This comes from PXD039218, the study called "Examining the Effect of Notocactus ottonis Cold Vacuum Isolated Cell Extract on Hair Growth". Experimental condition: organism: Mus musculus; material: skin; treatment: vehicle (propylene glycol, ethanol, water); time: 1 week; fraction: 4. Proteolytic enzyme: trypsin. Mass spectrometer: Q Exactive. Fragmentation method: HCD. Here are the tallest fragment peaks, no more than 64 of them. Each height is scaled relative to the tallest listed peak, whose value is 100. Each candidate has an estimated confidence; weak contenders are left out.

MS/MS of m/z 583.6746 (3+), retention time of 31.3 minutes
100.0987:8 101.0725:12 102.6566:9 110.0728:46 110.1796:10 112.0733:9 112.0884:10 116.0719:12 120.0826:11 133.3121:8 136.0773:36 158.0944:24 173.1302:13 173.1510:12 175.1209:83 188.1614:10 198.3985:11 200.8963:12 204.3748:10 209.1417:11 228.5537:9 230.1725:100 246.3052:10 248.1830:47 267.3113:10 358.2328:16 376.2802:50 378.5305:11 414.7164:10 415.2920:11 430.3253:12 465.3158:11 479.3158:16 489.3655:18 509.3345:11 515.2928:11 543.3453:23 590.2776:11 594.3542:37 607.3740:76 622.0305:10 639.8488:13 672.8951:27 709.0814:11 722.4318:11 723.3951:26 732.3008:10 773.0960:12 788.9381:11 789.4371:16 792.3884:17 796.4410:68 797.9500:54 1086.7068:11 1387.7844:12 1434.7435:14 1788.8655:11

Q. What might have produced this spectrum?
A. (tmt)-QLK(tmt)EQQMVMR (almost certain, 99%)

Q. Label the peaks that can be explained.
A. intact tag = 230.1725 | y1 = 175.1209 | b6^2+ = 607.3740 | b7^2+ = 672.8951 | y1-NH3 = 158.0944 | b5^2+ = 543.3453 | y6 = 792.3884 | b4^2+ = 479.3158 | b1 = 358.2328 | y8^2+ = 639.8488 | Q immonium = 101.0725 | b8^2+ = 722.4318 | R-NH3 immonium = 112.0884

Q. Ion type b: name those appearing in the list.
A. b1, b4, b5, b6, b7 and b8.

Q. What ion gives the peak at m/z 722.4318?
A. m/z 722.4318 is identified as b8^2+, representing the first 8 residues (QLKEQQMV), charge 2+.

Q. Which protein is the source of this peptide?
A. Protein transport protein Sec61 subunit alpha isoform 2 (Sec61a2, Q9JLR1, Mus musculus), residues 393 to 402; it is shared, with other genes numbering 1.

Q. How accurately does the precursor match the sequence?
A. The calculated m/z equals 583.6687; accordingly, the error equals +10.1 ppm.